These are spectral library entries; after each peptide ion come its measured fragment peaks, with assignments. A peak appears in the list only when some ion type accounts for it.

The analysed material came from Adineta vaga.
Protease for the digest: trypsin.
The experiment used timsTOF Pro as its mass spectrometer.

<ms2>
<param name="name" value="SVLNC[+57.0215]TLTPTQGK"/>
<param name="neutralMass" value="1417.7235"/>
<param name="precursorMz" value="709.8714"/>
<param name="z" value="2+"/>
<masses>1232.617 1119.548 1005.501 845.474 744.424 701.349 657.313 631.343 617.322 616.823 608.313 574.264 551.269 530.293 512.281 503.254 414.238 332.197</masses>
<heights>5 26 29 37 45 9 7 42 8 7 8 6 9 100 5 5 6 10</heights>
<annotation>"y11" "y10" "y9" "y8" "y7" "parent-NH3++" "b6-H2O" "y6" "y11++ isotope" "y11++" "y11-NH3++" "b5" "y10-H2O++" "y5" "y5-H2O" "y9++" "b4" "y3"</annotation>
</ms2>
Certainty: 99%

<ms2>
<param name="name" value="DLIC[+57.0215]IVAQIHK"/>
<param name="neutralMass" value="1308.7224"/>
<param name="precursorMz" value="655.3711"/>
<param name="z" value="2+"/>
<masses>1081.621 968.536 808.508 714.380 695.421 678.405 615.319 596.354 541.314 525.316 508.293 507.305 502.233 484.774 484.221 474.240 450.250 412.253 397.254 387.206 373.191 342.202 284.174 274.124 246.128 229.120 201.123</masses>
<heights>31 87 81 5 100 4 3 62 4 12 4 8 28 12 7 8 7 7 13 7 6 12 20 8 4 6 4</heights>
<annotation>"y9" "y8" "y7" "b6" "y6" "y6-NH3" "b5" "y5" "y9++" "y4" "y4-NH3" "y4-H2O" "b4" "y8++" "b4-H2O" "a4" "internal AQIH" "internal IVAQ" "y3" "internal LIC[+57.0215]" "internal C[+57.0215]IV" "b3" "y2" "internal IC[+57.0215]" "internal IC[+57.0215]-CO" "b2" "a2"</annotation>
</ms2>
Certainty: 99%